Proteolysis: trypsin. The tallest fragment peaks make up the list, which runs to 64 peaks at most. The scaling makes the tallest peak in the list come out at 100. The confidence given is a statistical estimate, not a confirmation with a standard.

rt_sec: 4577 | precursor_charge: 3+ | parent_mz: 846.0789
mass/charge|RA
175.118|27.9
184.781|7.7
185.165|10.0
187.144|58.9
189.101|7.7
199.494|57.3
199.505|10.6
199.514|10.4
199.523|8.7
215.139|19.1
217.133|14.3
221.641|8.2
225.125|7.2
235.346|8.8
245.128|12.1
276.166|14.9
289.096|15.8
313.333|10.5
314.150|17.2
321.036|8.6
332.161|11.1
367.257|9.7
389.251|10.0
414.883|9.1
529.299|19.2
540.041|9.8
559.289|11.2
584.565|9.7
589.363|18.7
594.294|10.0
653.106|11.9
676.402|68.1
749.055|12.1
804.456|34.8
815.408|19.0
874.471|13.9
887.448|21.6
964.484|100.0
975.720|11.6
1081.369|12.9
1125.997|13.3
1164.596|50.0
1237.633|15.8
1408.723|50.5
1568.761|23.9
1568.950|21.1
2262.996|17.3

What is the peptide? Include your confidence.
TLYDFSQLC(cam)PFSLC(cam)QSTVITR (confidence 99%)

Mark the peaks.
175.118 [y1], 187.144 [a2], 215.139 [b2], 217.133 [internal PF-CO], 245.128 [internal PF], 276.166 [y2], 289.096 [internal C(cam)Q], 314.150 [internal PFS-H2O], 332.161 [internal PFS], 389.251 [y3], 589.363 [y5], 676.402 [y6], 804.456 [y7], 964.484 [y8], 1164.596 [y10], 1408.723 [y12], 1568.761 [y13]